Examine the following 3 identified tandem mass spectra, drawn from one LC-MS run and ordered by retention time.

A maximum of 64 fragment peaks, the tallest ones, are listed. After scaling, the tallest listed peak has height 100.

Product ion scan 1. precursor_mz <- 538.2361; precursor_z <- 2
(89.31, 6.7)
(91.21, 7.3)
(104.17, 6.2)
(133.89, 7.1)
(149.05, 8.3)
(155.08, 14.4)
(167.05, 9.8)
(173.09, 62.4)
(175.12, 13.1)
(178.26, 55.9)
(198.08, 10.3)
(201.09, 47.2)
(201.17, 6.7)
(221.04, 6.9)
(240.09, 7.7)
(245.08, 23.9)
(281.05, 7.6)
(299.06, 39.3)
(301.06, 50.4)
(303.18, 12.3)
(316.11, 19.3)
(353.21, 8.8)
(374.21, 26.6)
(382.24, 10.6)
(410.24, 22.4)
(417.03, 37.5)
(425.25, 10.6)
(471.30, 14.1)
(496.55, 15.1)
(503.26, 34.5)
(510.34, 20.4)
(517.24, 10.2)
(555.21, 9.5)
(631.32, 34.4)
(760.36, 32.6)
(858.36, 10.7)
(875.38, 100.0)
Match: AEDEQEAQR
ID confidence: 0.99
Chemical formula: C41H66N14O20
Order not fixed by the main ion series: A1-E2
Marked peaks:
175.12 → y1
303.18 → y2
374.21 → y3
503.26 → y4
631.32 → y5
760.36 → y6
875.38 → y7
201.09 → b2
316.11 → b3
858.36 → y7-NH3
555.21 → b5-H2O
173.09 → a2
245.08 → int ED

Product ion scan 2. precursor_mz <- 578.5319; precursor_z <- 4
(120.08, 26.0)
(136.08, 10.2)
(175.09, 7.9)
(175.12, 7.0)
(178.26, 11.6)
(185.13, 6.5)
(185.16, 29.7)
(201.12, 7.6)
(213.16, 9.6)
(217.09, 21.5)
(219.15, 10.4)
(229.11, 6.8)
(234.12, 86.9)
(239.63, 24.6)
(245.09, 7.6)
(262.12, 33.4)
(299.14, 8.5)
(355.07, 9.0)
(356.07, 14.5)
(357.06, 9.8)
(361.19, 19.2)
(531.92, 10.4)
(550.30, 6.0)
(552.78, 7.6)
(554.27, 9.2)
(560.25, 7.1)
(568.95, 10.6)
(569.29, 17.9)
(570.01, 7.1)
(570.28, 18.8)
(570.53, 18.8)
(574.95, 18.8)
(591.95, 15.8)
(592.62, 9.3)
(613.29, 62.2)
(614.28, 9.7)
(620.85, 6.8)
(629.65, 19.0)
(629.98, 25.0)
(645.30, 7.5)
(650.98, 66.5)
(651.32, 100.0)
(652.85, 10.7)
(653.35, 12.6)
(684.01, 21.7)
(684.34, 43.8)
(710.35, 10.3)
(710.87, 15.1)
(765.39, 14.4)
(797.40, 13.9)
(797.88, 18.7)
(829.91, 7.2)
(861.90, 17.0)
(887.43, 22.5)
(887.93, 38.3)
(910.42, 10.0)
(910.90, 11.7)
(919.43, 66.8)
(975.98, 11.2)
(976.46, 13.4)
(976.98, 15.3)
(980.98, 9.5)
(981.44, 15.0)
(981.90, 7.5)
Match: NFVIDEC[+71.0371]DKVLEELDM[+15.9949]RR
ID confidence: 0.90
Marked peaks:
175.12 → y1
239.63 → y3²⁺
652.85 → y10²⁺
797.40 → y12²⁺
531.92 → y12³⁺
861.90 → y13²⁺
574.95 → y13³⁺
919.43 → y14²⁺
613.29 → y14³⁺
975.98 → y15²⁺
650.98 → y15³⁺
684.01 → y16³⁺
262.12 → b2
361.19 → b3
620.85 → y10-CH4SO²⁺
765.39 → y12-CH4SO²⁺
829.91 → y13-CH4SO²⁺
887.43 → y14-CH4SO²⁺
910.42 → y14-H2O²⁺
910.90 → y14-NH3²⁺
234.12 → a2
185.16 → int VI-CO
213.16 → int VI
120.08 → immonium F
651.32 → y15³⁺ iso1
653.35 → y10²⁺ iso1
684.34 → y16³⁺ iso1

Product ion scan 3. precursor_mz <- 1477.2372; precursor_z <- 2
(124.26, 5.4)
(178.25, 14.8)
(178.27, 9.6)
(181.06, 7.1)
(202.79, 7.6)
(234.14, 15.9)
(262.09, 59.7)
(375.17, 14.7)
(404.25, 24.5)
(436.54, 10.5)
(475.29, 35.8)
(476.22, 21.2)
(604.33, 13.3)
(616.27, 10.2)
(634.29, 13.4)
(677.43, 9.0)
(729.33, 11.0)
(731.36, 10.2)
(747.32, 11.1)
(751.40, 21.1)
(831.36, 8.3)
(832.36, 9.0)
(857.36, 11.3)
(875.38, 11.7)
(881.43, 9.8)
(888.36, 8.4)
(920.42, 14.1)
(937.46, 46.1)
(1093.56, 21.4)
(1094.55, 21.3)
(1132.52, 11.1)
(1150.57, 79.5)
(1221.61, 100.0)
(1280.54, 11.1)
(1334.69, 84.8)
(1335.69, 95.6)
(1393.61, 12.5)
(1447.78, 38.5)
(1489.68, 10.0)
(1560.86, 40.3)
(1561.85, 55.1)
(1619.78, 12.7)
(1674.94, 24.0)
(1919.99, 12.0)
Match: NM[+15.9949]ITGTSQADC[+71.0371]AILIIAGGVGEFEAGISK
ID confidence: 0.90
Marked peaks:
234.14 → y2
404.25 → y4
475.29 → y5
604.33 → y6
751.40 → y7
937.46 → y9
1093.56 → y11
1150.57 → y12
1221.61 → y13
1334.69 → y14
1447.78 → y15
1560.86 → y16
262.09 → b2
375.17 → b3
476.22 → b4
634.29 → b6
920.42 → b9
1393.61 → b13
1619.78 → b15
616.27 → b6-H2O
831.36 → b8-H2O
1489.68 → b14-NH3
1335.69 → y14 iso1
1561.85 → y16 iso1

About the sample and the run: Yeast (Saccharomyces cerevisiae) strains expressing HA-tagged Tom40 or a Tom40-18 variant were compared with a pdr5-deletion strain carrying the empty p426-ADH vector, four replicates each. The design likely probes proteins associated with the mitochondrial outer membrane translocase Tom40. Conditions of this sample: organism: Saccharomyces cerevisiae. Digestion of the proteins employed trypsin. Precursors were fragmented using HCD.